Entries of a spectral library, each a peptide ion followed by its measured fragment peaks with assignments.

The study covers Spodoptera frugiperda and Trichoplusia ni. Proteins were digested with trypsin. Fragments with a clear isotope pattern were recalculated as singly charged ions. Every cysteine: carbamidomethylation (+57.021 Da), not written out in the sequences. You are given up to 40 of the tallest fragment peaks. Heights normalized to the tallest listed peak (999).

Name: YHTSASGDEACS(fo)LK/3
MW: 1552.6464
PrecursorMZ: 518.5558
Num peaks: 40
110.07 999 immonium H
127.05 138 SG-H2O internal
129.10 758 y(1)-H2O
130.09 456 y(1)-NH3
136.08 204 immonium Y
145.06 120 SG internal
147.11 723 y(1)
166.06 115
175.12 221
212.10 123
215.14 196
239.11 117 HT internal
240.10 192
258.11 160
260.20 721 y(2)
301.13 644 b(2)
353.18 137
355.20 137
357.21 141 y(3)-H2O
375.22 118 y(3)
383.19 114
402.18 155 b(3)
463.23 216
490.24 154
491.22 253
529.30 535
535.25 351 y(4)
539.21 269
542.23 120 b(5)-H2O
560.33 133
606.29 352 y(5)
717.32 125 y(6)-H2O
735.33 127 y(6)
759.34 265
760.33 240
813.33 120
1018.53 151
1035.53 130
1226.58 177
1244.60 115
Chance of being right: 90%

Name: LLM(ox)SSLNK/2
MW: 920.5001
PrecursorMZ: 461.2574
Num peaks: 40
110.07 106
120.08 81
129.10 406 y(1)-H2O
130.09 131 y(1)-NH3
136.08 255
143.12 99
147.11 203 y(1)
158.09 84
169.10 263
175.12 449
180.10 198
187.11 301
199.18 999 a(2)
215.10 282
226.12 157
227.18 232 b(2)
235.07 174
244.09 111
244.13 112 y(2)-NH3
246.13 161
261.15 382 y(2)
270.14 91
272.12 307
297.16 166
304.10 85
306.14 78
328.20 73
345.22 125
374.24 108 y(3)
416.26 316
417.18 77
548.30 358 y(5)
579.32 503
631.34 547 y(6)-CH4SO
650.27 90
695.34 417 y(6)
707.38 820
744.42 264 y(7)-CH4SO
808.42 177 y(7)
822.41 569
Chance of being right: 99%